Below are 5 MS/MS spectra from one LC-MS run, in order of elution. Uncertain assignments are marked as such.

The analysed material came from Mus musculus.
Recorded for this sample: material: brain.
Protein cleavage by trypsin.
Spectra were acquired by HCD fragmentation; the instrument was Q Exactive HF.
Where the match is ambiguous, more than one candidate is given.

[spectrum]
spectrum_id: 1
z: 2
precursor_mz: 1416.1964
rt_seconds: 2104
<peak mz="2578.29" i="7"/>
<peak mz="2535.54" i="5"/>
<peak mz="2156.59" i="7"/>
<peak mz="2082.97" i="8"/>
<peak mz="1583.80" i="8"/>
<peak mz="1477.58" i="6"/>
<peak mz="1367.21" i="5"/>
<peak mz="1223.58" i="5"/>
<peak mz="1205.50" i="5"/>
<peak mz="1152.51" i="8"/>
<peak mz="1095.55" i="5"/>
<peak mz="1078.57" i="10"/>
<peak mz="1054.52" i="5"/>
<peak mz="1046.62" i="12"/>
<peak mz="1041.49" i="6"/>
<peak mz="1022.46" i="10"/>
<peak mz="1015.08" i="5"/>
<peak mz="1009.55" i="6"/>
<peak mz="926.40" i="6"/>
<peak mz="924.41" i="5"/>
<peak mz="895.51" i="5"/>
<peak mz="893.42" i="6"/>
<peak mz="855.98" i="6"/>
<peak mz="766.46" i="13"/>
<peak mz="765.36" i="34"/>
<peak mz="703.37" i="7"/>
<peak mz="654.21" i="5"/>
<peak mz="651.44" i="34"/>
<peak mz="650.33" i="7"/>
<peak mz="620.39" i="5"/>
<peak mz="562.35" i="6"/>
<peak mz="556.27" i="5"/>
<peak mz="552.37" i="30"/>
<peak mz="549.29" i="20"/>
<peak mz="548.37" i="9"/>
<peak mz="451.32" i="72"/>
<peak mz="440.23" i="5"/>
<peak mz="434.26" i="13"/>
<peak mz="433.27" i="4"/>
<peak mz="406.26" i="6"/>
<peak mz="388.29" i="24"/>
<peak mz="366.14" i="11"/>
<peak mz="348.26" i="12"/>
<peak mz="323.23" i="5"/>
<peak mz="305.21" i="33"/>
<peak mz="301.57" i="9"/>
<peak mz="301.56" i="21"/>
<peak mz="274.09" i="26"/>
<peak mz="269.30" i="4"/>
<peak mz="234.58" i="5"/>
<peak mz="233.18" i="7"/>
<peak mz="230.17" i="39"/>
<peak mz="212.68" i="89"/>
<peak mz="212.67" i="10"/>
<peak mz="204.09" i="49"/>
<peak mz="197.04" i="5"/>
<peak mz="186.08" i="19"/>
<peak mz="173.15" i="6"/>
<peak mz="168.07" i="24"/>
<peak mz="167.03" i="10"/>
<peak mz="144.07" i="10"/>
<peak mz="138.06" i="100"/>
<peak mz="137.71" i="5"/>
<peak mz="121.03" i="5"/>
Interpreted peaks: 451.32 y(1) +K(+304.21); 552.37 y(2) +T; 651.44 y(3) +V; 766.46 y(4) +D; 895.51 y(5) +E; 1009.55 y(6) +N; 434.26 b(1) +(+304.21)-E; 549.29 b(2) +D; 650.33 b(3) +T; 765.36 b(4) +D; 893.42 b(5) +Q; 1022.46 b(6) +E; 1583.80 b(8) +EK(+304.21); 1078.57 y(7)-H3PO4; 855.98 y(10)-H3PO4^2; 1041.49 b(13)-H3PO4^2; 406.26 a(1); 305.21 tag ion
Possible identities: {"(+304.21)-EDTDQEEK(+304.21)AS(+79.97)NEDVTK(+304.21) via the M+1 peak": 0.99}
Calculated monoisotopic mass: 2829.3739 Da

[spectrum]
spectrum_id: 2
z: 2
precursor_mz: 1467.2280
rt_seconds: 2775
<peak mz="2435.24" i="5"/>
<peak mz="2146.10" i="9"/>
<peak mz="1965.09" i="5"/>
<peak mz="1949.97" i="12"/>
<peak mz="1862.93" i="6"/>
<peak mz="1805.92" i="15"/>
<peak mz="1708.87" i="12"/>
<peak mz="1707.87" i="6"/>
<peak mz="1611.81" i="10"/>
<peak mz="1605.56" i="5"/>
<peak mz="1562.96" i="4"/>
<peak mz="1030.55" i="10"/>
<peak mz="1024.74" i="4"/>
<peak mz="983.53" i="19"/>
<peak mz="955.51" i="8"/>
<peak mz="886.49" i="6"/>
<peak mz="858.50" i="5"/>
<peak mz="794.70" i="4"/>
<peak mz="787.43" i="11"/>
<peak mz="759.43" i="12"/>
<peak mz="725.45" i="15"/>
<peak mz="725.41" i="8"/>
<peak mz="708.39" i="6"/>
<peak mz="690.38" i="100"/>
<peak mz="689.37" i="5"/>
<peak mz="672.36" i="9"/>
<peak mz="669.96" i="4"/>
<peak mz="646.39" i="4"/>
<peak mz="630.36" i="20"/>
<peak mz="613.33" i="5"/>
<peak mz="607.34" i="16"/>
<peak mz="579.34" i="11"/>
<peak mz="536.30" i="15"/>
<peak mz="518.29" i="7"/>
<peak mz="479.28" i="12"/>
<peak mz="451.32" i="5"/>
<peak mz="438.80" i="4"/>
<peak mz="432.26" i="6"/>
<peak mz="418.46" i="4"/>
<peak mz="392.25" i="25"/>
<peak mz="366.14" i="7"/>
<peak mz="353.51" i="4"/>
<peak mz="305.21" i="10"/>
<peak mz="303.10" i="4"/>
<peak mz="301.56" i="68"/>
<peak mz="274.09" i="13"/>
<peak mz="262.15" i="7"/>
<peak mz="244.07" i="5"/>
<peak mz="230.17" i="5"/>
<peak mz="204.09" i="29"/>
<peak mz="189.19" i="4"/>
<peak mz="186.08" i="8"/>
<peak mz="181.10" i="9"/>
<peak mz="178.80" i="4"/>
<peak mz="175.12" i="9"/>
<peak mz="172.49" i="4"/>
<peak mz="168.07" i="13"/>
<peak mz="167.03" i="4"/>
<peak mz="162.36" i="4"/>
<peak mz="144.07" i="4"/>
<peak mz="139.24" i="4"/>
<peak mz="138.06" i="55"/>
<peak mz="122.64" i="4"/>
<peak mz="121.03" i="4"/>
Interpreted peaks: 175.12 y(1) +R; 262.15 y(2) +S; 432.26 y(4) +AV; 630.36 y(6) +PT; 983.53 y(10); 1707.87 y(18); 392.25 b(1) +(+304.21)-S; 479.28 b(2) +S; 536.30 b(3) +G; 607.34 b(4) +A; 708.39 b(5) +T; 613.33 y(6)-NH3; 518.29 b(3)-H2O; 690.38 b(5)-H2O; 787.43 b(6)-H2O; 886.49 b(7)-H2O; 1030.55 b(9)-H3PO4; 579.34 a(4); 305.21 tag ion; 1708.87 y(18)+i
Possible identities: {"(+304.21)-SSGATPVS(+79.97)GPPPPSASSTPAGQPTAVSR via the M+1 peak": 0.65, "(+304.21)-SSGAT(+79.97)PVSGPPPPSASSTPAGQPTAVSR via the M+1 peak": 0.25}
The peaks do not settle the modification site.

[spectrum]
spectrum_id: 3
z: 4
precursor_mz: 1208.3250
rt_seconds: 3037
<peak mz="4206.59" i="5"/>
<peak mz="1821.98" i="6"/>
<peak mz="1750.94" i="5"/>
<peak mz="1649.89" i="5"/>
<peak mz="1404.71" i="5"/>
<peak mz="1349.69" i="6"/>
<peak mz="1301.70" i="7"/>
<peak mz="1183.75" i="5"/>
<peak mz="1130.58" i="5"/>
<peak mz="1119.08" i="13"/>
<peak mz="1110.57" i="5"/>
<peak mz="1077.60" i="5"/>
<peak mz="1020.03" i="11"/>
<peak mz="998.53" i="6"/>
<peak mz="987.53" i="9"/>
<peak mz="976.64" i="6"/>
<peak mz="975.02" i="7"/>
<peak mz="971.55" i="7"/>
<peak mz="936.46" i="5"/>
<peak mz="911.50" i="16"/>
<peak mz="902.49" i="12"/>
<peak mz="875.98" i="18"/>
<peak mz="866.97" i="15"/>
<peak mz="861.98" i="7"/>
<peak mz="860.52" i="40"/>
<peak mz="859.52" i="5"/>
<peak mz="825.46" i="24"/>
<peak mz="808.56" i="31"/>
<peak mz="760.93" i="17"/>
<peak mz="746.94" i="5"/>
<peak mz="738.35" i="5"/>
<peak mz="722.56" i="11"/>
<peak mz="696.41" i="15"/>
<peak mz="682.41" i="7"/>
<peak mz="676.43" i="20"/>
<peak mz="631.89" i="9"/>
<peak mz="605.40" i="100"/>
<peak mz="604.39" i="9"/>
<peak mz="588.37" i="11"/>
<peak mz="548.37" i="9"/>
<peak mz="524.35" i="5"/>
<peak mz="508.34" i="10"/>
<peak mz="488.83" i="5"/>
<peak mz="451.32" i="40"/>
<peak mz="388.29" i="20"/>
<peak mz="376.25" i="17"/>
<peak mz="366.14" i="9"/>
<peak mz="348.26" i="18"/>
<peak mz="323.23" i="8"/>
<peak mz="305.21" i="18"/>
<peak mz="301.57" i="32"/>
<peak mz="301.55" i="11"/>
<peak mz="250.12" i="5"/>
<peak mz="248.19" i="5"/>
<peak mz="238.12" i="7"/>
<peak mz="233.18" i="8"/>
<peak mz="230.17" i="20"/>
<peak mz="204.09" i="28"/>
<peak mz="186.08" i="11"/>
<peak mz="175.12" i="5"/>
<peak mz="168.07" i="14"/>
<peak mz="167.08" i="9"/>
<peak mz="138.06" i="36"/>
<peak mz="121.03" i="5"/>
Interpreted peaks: 451.32 y(1) +K(+304.21); 508.34 y(2) +G; 605.40 y(3) +P; 676.43 y(4) +A; 860.52 y(6) +PS; 1301.70 y(10); 376.25 b(1) +(+304.21)-A; 808.56 b(2) +K(+304.21); 976.64 b(4) +PA; 488.83 b(4)^2; 524.35 b(5)^2 +A; 588.37 b(6)^2 +Q; 631.89 b(7)^2 +S; 696.41 b(8)^2 +E; 760.93 b(9)^2 +E; 825.46 b(10)^2 +E; 1750.94 b(11) +T; 875.98 b(11)^2; 1821.98 b(12) +A; 911.50 b(12)^2; 971.55 y(7)-H2O; 1020.03 y(17)-H3PO4^2; 1119.08 y(19)-H3PO4^2; 866.97 b(11)-H2O^2; 902.49 b(12)-H2O^2; 348.26 a(1); 305.21 tag ion
Possible identities: {"(+304.21)-AK(+304.21)PAAQSEEETATS(+79.97)PAAS(+79.97)PTPQSAERS(+79.97)PSQEPSAPGK(+304.21)": 0.55, "(+304.21)-AK(+304.21)PAAQSEEETATS(+79.97)PAAS(+79.97)PTPQS(+79.97)AERSPSQEPSAPGK(+304.21)": 0.10, "(+304.21)-AK(+304.21)PAAQSEEETAT(+79.97)SPAAS(+79.97)PTPQSAERS(+79.97)PSQEPSAPGK(+304.21)": 0.05, "(+304.21)-AK(+304.21)PAAQSEEETATSPAAS(+79.97)PT(+79.97)PQSAERS(+79.97)PSQEPSAPGK(+304.21)": 0.05}
The peaks do not settle the modification site.

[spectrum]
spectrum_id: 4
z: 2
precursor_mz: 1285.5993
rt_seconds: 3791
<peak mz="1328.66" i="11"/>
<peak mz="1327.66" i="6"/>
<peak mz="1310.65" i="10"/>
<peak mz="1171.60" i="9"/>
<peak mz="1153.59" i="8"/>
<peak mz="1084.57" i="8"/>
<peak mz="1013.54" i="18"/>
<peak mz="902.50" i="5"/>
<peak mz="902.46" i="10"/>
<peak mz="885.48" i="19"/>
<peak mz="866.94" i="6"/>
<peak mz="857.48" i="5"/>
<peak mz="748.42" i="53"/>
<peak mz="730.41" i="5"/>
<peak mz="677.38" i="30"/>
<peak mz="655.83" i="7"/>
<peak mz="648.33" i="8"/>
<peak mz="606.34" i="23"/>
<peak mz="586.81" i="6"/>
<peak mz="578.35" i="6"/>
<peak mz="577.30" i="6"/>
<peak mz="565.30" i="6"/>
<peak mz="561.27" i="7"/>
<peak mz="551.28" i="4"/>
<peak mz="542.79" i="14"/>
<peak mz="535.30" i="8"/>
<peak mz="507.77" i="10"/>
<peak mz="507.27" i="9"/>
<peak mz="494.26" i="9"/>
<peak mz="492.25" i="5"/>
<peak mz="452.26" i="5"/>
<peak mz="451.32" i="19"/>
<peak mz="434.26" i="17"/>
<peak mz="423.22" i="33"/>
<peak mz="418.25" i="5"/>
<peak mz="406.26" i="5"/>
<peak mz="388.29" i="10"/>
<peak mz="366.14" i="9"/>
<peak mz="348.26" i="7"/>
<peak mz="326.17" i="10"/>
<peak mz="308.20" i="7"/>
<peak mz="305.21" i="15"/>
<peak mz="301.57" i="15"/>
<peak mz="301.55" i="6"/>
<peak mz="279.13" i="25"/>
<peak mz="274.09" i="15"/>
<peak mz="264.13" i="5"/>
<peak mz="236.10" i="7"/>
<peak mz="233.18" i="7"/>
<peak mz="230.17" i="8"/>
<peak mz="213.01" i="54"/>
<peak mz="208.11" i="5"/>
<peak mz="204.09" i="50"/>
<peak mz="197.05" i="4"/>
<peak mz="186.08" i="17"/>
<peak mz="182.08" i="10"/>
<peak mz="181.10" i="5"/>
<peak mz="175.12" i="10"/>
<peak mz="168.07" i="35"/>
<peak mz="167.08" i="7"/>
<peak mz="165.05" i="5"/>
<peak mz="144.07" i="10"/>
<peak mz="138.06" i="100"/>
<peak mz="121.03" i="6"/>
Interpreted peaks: 175.12 y(1) +R; 434.26 b(1) +[+304.2071]-E; 606.34 b(3) +AT; 677.38 b(4) +A; 748.42 b(5) +A; 730.41 b(5)-H2O; 406.26 a(1); 578.35 a(3); 305.21 tag ion
Possible identities: {"[+304.2071]-EATAAGPIIC[+58.0055]RMLS[+79.9663]YPPT[+79.9663]R via the M+1 peak": 0.45, "[+304.2071]-EATAAGPIIC[+58.0055]RMLSY[+79.9663]PPT[+79.9663]R via the M+1 peak": 0.25, "[+304.2071]-EATAAGPIIC[+58.0055]RMLS[+79.9663]Y[+79.9663]PPTR via the M+1 peak": 0.10}
The peaks do not settle the modification site.

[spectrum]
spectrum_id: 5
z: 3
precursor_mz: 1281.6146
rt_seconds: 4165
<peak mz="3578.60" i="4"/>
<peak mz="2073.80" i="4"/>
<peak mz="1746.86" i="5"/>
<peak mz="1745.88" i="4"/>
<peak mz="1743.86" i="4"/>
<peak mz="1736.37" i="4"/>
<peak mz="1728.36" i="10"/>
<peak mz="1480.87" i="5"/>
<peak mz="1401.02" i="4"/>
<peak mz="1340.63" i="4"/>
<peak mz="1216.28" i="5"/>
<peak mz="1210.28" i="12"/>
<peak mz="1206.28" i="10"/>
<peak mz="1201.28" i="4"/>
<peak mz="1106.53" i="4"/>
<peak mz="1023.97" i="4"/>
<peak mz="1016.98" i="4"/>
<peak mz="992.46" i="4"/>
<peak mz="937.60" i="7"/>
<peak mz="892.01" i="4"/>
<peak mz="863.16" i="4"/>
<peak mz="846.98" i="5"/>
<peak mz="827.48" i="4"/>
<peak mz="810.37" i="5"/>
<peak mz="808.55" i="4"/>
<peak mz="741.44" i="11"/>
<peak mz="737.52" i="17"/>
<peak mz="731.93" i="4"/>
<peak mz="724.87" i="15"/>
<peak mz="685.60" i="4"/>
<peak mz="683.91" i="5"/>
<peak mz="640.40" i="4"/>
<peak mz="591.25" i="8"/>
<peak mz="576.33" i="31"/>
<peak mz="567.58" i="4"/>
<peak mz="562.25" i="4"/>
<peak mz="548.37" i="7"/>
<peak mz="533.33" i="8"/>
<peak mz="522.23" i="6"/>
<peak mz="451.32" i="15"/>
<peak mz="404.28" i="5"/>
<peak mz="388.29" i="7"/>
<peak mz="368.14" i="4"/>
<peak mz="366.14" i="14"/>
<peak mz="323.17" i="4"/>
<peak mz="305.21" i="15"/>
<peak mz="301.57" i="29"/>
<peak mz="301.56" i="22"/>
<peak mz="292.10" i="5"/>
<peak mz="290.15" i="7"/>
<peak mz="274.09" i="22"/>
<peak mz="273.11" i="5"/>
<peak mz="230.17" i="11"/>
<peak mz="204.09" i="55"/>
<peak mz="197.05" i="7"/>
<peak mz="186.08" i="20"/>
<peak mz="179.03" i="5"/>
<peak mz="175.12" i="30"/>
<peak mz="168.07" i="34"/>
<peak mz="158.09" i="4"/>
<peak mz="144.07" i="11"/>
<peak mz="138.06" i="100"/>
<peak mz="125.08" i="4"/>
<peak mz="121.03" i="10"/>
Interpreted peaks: 175.12 y(1) +R; 290.15 y(2) +D; 737.52 b(1) +(+304.21)-K(+304.21); 808.55 b(2) +A; 937.60 b(3) +E; 533.33 b(5)^2 +GA; 640.40 b(7)^2 +TL; 683.91 b(8)^2 +S; 1480.87 b(9) +N; 158.09 y(1)-NH3; 522.23 y(4)-H3PO4; 731.93 b(9)-H2O^2; 846.98 b(12)-NH3^2; 305.21 tag ion
Possible identities: {"(+304.21)-K(+304.21)AEGATLSNATGAVESTSQAGDRGSVS(+79.97)S(+79.97)YDR via the M+2 peak": 0.20, "(+304.21)-K(+304.21)AEGATLSNATGAVESTSQAGDRGS(+79.97)VSS(+79.97)YDR via the M+2 peak": 0.10, "(+304.21)-K(+304.21)AEGATLSNAT(+79.97)GAVESTSQAGDRGSVSS(+79.97)YDR via the M+2 peak": 0.10, "(+304.21)-K(+304.21)AEGATLSNATGAVES(+79.97)TSQAGDRGSVSS(+79.97)YDR via the M+2 peak": 0.10}
The peaks do not settle the modification site.